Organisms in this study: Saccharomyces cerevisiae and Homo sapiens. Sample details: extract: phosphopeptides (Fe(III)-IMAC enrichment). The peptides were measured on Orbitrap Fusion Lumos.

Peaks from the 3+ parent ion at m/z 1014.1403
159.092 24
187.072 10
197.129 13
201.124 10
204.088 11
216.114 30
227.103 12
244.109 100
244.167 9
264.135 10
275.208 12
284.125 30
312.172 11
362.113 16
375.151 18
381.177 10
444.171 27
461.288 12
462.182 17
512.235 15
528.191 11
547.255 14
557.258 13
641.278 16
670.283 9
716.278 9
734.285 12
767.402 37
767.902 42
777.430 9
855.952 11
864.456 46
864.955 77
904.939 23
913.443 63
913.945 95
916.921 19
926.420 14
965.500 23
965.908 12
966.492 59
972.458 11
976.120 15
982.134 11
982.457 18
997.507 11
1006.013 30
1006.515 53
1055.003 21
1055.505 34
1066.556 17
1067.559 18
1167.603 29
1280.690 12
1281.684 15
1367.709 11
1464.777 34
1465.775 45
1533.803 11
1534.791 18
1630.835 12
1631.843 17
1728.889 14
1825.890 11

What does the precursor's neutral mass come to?
(m/z − 1.00728) × 3 = 3039.399 Da.

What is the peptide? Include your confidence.
GWMSILDEPGEPPS(ph)PSLTTTSTSQWKK - firm

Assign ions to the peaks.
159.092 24 Imm-W
187.072 10 int. GE
197.129 13 ?
201.124 10 int. SI
204.088 11 ?
216.114 30 a2
227.103 12 int. EP
244.109 100 b2
244.167 9 ?
264.135 10 ?
275.208 12 y2
284.125 30 int. EPG
312.172 11 ?
362.113 16 int. PPS(ph)
375.151 18 b3
381.177 10 int. PGEP
444.171 27 b4-18
461.288 12 y3
462.182 17 b4
512.235 15 ?
528.191 11 ?
547.255 14 ?
557.258 13 b5-18
641.278 16 ?
670.283 9 ?
716.278 9 ?
734.285 12 ?
767.402 37 y14-98^2
767.902 42 y14-98^2 13C
777.430 9 y6
855.952 11 ?
864.456 46 y7
864.955 77 ?
904.939 23 y16-17^2
913.443 63 y16^2
913.945 95 y16^2 13C
916.921 19 ?
926.420 14 ?
965.500 23 y8
965.908 12 ?
966.492 59 ?
972.458 11 ?
976.120 15 ?
982.134 11 ?
982.457 18 ?
997.507 11 ?
1006.013 30 y19-98^2
1006.515 53 y19-98^2 13C
1055.003 21 y19^2
1055.505 34 y19^2 13C
1066.556 17 y9
1067.559 18 y9 13C
1167.603 29 y10
1280.690 12 y11
1281.684 15 y11 13C
1367.709 11 y12
1464.777 34 y13
1465.775 45 y13 13C
1533.803 11 y14-98
1534.791 18 y14-98 13C
1630.835 12 y15-98
1631.843 17 y15-98 13C
1728.889 14 ?
1825.890 11 y16

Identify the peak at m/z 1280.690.
m/z 1280.690 = y11; the last 11 residues (LTTTSTSQWKK), charge 1+.

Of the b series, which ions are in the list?
b2, b3 and b4.

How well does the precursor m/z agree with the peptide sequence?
+1.8 ppm, based on a calculated m/z of 1014.1385.

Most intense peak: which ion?
The ion observed at m/z 244.109 is b2. It represents the first 2 residues (GW), charge 1+.